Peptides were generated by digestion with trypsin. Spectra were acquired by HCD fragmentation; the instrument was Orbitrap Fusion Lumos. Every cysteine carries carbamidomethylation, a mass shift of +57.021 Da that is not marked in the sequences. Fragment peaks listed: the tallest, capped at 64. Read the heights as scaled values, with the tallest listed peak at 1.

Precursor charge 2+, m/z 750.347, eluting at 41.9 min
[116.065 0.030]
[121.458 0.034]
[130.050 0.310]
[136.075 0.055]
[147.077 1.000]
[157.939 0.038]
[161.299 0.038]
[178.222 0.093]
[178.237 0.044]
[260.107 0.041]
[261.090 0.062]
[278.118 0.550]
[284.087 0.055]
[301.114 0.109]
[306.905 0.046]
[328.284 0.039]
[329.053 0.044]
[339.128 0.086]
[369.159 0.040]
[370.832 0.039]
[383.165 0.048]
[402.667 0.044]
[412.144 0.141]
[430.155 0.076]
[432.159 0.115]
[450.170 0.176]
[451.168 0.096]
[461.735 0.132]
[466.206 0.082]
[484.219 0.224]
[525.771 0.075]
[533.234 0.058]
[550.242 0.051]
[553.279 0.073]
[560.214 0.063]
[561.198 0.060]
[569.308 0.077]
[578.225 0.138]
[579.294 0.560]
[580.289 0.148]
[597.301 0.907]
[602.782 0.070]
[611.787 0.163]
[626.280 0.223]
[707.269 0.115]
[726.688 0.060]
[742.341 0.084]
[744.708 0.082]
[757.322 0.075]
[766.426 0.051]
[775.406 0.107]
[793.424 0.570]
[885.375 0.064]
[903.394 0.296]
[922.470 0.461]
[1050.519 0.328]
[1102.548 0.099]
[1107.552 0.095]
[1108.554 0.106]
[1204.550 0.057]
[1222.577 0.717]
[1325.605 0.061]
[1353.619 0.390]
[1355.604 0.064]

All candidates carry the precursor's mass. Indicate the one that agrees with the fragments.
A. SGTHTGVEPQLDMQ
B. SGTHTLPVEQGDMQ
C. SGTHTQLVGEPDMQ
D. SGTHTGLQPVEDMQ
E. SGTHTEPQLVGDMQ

Answer: B
Tally of matched b and y ions: 9 for A, 19 for B, 9 for C, 9 for D and 12 for E.

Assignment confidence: secure, 99%
Peak annotations: y1 at 147.077; y2 at 278.118; y4 at 450.170; y5 at 578.225; y6 at 707.269; y8 at 903.394; y12 at 1355.604; b4 at 383.165; b5 at 484.219; b6 at 597.301; b8 at 793.424; b9 at 922.470; b9++ at 461.735; b10 at 1050.519; b10++ at 525.771; b11 at 1107.552; b12 at 1222.577; b12++ at 611.787; b13 at 1353.619; y1-NH3 at 130.050; y2-H2O at 260.107; y2-NH3 at 261.090; y4-H2O at 432.159; y5-H2O at 560.214; y5-NH3 at 561.198; y8-H2O at 885.375; b5-H2O at 466.206; b6-H2O at 579.294; b8-H2O at 775.406; b12-H2O at 1204.550; b12-H2O++ at 602.782; a6 at 569.308; internal-QGD at 301.114; internal-EQGD at 430.155; internal-PVEQGD at 626.280; b11 13C at 1108.554